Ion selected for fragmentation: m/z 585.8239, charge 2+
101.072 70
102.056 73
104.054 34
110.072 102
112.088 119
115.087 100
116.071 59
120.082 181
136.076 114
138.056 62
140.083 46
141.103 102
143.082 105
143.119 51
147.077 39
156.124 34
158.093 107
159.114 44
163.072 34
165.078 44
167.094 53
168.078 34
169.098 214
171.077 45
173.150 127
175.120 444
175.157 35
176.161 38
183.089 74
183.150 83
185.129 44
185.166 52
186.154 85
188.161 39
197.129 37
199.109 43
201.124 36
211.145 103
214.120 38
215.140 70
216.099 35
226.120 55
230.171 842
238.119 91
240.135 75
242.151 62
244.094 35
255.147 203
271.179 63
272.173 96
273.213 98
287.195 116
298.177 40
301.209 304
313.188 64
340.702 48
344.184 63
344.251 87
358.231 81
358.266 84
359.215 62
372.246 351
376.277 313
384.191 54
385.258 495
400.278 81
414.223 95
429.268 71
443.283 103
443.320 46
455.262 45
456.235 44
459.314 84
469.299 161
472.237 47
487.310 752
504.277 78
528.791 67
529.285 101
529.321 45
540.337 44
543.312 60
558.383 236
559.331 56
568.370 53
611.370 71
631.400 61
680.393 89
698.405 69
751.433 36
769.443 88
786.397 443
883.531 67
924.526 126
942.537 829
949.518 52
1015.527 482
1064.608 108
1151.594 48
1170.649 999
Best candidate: (tmt)-GAANQDLPR
Probability: 0.99
PTMs: a TMT 6/10/11-plex tag on the N-terminus | Precursor mass error: -2.0 ppm | Bond coverage: 7 of 8 | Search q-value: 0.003 | Protein: Ubiquinone biosynthesis O-methyltransferase (ubiG, Q0KDI7) | Organism: Cupriavidus necator | Measured neutral mass: 1169.633 Da | Order not fixed by the main ion series: Q5-D6
Annotation: y(1) 175.120; y(2) 272.173; y(3) 385.258; b(1) 287.195; b(2) 358.231; b(3) 429.268; b(4) 543.312; b(6) 786.397; y(1)-NH3 158.093; y(2)-NH3 255.147; precursor 1170.649; imm Q 101.072; imm R-NH3 112.088; cleaved tag 230.171

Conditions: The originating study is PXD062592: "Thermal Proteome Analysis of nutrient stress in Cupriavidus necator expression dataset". Material from Cupriavidus necator H16 was analysed. Sample details: strain: H16; material: cells. Proteolytic enzyme: trypsin. Recorded on Q Exactive. Note that fragments of known charge are reported as if singly charged.